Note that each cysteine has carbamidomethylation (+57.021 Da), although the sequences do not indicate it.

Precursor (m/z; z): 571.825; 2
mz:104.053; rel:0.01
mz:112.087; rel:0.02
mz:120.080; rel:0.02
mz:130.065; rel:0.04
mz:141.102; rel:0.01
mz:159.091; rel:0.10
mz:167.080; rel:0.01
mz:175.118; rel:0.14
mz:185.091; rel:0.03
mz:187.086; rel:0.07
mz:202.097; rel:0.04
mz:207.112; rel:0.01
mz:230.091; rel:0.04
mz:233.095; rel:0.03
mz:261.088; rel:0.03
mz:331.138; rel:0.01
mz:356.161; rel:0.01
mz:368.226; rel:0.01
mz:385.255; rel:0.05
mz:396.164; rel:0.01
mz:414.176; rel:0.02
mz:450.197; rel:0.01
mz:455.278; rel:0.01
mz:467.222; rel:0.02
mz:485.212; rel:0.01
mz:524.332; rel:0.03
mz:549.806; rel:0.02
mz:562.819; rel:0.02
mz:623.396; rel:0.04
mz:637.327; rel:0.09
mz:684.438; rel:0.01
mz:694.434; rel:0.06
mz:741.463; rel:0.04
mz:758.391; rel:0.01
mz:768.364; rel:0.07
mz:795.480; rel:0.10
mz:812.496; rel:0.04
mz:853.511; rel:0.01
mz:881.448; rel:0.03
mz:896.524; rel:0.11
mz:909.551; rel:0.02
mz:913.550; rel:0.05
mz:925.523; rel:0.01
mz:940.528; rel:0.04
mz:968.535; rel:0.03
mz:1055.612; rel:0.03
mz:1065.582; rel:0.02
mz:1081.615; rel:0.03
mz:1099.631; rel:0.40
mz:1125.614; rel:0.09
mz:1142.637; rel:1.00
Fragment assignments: 175.12 (y1 +R), 385.26 (y3 +PL), 812.50 (y7), 913.55 (y8 +T), 230.09 (b1 +(carb)-W), 331.14 (b2 +T), 758.39 (b6), 968.54 (b8 +PL), 368.23 (y3-17), 524.33 (y4-17), 623.40 (y5-17), 694.43 (y6-17), 795.48 (y7-17), 896.52 (y8-17), 414.18 (b3-18), 485.21 (b4-18), 202.10 (a1), 940.53 (a8), 562.82 (parent-18^2), 1142.64 (parent), 112.09 (imm R-17), 159.09 (imm W)
Potential peptides: {"(carb)-WTTAVRPLR": "90%"}
Theoretical neutral mass: 1141.6356 Da; Explained intensity: 62%; Protein: Granzyme H (GZMH, P20718); Residues: 120-128; Organism: Homo sapiens; Order taken from the database: T3-R6, P7-L8

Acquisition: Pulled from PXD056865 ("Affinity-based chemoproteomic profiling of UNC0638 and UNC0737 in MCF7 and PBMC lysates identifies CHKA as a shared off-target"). Organism(s): Homo sapiens. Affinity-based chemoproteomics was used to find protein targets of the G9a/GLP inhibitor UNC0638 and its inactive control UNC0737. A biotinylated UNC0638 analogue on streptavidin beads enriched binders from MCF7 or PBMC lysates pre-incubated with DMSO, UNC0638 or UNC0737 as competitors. The sample: strain: peripheral blood mononuclear cells; material: whole cell lysate; extract: affinity pull-down on immobilised UNC0965 (biotinylated UNC0638). Proteolytic enzyme: trypsin. MS instrument: Q Exactive. Note that fragments of known charge are reported as if singly charged.